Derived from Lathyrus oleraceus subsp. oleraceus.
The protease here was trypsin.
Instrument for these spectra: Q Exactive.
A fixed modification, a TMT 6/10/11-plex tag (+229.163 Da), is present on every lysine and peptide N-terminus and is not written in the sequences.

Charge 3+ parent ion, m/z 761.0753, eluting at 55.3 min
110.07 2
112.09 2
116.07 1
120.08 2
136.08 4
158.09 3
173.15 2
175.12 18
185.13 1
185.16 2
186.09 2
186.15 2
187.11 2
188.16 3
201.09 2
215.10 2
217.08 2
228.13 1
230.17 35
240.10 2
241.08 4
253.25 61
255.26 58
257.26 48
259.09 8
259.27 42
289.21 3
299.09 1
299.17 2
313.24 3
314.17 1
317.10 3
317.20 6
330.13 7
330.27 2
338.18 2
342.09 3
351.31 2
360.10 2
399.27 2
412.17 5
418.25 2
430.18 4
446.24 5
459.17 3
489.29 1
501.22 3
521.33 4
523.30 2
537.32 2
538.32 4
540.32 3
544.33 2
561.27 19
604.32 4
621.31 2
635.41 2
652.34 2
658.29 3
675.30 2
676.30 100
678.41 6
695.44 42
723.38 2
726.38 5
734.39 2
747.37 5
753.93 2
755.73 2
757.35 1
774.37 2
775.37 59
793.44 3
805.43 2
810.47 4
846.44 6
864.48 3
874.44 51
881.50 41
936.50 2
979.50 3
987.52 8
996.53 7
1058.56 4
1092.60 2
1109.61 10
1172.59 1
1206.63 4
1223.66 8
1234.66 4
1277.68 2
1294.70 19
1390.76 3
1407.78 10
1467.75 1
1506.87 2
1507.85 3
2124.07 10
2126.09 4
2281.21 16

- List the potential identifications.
  #1 SEDDVVIANLDADKYR: 0.99

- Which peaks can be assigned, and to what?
  175.12 → y(1)
338.18 → y(2)
695.44 → y(3)
810.47 → y(4)
881.50 → y(5)
996.53 → y(6)
1109.61 → y(7)
1223.66 → y(8)
1294.70 → y(9)
1407.78 → y(10)
753.93 → y(11)^2+
317.20 → b(1)
446.24 → b(2)
561.27 → b(3)
676.30 → b(4)
775.37 → b(5)
874.44 → b(6)
987.52 → b(7)
1058.56 → b(8)
1172.59 → b(9)
158.09 → y(1)-NH3
678.41 → y(3)-NH3
793.44 → y(4)-NH3
864.48 → y(5)-NH3
979.50 → y(6)-NH3
1092.60 → y(7)-NH3
1206.63 → y(8)-NH3
1277.68 → y(9)-NH3
1390.76 → y(10)-NH3
658.29 → b(4)-H2O
757.35 → b(5)-H2O
289.21 → a(1)
418.25 → a(2)
747.37 → a(5)
846.44 → a(6)
2281.21 → precursor
185.13 → internal IA
186.09 → internal AN
187.11 → internal DV-CO
215.10 → internal DV
228.13 → internal NL
299.17 → internal IAN
314.17 → internal DVV
330.13 → internal DDV
342.09 → internal EDD-H2O
360.10 → internal EDD
459.17 → internal EDDV
521.33 → internal KY
544.33 → internal ADK
112.09 → imm. R-NH3
136.08 → imm. Y
230.17 → cleaved tag

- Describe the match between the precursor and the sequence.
  Computed m/z 761.0741, giving +1.6 ppm error.

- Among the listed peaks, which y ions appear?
  y1, y2, y3, y4, y5, y6, y7, y8, y9, y10 and y11.

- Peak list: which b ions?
  b1, b2, b3, b4, b5, b6, b7, b8 and b9.

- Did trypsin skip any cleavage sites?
  1 skipped, after K14.